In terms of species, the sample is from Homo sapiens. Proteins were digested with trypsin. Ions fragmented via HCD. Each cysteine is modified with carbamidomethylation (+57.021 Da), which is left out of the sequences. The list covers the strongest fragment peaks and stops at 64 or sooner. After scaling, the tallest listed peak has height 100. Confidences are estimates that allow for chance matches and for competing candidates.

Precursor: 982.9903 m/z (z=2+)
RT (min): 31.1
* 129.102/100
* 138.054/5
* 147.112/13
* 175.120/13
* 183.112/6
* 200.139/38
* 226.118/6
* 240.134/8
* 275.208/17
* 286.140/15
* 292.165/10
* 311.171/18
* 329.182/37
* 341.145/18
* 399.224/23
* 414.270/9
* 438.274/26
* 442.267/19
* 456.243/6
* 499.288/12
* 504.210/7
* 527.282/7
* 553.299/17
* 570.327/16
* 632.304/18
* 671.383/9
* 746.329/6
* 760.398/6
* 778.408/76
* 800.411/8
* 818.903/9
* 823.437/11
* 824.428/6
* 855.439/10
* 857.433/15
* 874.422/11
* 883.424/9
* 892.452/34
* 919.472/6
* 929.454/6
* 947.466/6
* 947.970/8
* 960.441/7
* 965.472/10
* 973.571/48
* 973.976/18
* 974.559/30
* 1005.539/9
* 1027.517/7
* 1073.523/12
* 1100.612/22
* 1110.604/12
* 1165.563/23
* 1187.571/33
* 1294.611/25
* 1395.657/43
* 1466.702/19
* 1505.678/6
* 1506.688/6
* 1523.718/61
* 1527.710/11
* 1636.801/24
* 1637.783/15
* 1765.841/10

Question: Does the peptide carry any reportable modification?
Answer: None to report.

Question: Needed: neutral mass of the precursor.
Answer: Take the m/z, subtract 1.00728, multiply what remains by 2, and you get 1963.966 Da.

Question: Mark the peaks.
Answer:
147.112 y1
275.208 y2
438.274 y3
553.299 y4
778.408 y6
892.452 y7
1005.539 y8
1165.563 y9
1294.611 y10
1395.657 y11
1466.702 y12
1523.718 y13
1636.801 y14
818.903 y14^2
1765.841 y15
883.424 y15^2
947.466 y16^2
200.139 b2
329.182 b3
442.267 b4
499.288 b5
570.327 b6
800.411 b8
960.441 b9
1073.523 b10
1187.571 b11
1527.710 b14
129.102 y1-H2O
760.398 y6-H2O
1506.688 y13-NH3
874.422 y15-H2O^2
183.112 b2-NH3
311.171 b3-H2O
414.270 a4
973.976 precursor-H2O^2
226.118 int PQ
292.165 int YK
341.145 int PQD
504.210 int TECI
632.304 int PQDYK
947.970 y16^2 iso1

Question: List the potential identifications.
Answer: AKELGATECINPQDYKK - 99%

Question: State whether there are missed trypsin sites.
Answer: Missed sites: 2, after K2 and K16.

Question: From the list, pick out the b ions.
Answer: b2, b3, b4, b5, b6, b8, b9, b10, b11 and b14.